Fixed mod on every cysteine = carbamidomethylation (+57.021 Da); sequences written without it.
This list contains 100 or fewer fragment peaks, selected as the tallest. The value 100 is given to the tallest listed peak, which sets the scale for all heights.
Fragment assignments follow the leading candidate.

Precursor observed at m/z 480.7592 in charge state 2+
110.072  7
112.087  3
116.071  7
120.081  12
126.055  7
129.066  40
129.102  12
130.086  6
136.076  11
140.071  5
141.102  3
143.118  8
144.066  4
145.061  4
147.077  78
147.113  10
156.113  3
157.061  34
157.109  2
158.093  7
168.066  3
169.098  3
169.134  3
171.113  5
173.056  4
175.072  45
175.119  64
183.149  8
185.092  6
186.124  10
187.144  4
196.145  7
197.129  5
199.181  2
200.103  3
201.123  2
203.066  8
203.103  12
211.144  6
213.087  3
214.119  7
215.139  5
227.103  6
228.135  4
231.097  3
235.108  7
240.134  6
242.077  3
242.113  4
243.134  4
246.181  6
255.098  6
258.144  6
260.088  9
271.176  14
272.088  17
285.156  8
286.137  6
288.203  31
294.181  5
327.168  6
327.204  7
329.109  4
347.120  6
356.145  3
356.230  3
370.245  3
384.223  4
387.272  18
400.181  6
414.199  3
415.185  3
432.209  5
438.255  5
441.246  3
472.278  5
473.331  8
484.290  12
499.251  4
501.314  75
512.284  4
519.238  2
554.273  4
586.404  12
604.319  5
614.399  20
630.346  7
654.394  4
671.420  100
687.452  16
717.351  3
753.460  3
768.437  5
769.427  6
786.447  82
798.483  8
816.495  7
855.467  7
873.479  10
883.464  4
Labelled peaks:
ion	m/z
y6	671.420
y7	786.447
a2	147.077
y4	501.314
y1	175.119
b2	175.072
b2-18	157.061
y2	288.203
y5	614.399
y3	387.272
b3-18	272.088
y2-17	271.176
y4-17	484.290
y8	873.479
internal NV-28	186.124
internal SDG	260.088
internal SD	203.066
internal GL-28	143.118
internal GLN	285.156
y1-17	158.093
y8-18	855.467
internal NV	214.119
internal LNV	327.204
internal DGLN	400.181
b4	347.120
y7-17	769.427
internal GL	171.113
y7-18	768.437
b4-18	329.109
internal GLNV	384.223
y6-17	654.394
internal DG-28	145.061
internal DG	173.056
internal LN	228.135
y3-17	370.245
internal SDG-18	242.077
Imm-R-17	112.087
y1-18	157.109
Best hit: SSDGLNVLR
Reliability: confident
Modified residues: none | Elemental formula: C39H69N13O15 | Explained intensity: 66% | Bond coverage: 8 of 8 | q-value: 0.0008 | Order not shown by the fragments: none

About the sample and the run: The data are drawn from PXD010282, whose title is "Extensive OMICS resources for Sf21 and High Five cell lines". Species listed for the study: Spodoptera frugiperda and Trichoplusia ni. Conditions of this sample: strain: Sf21; material: cells; extract: tryptic peptides, high pH reversed-phase prefractionated; method: MaxQuant Andromeda peak list, HCD FTMS. For digestion, trypsin was used. The software merged each recognised isotope cluster into one peak at charge 1.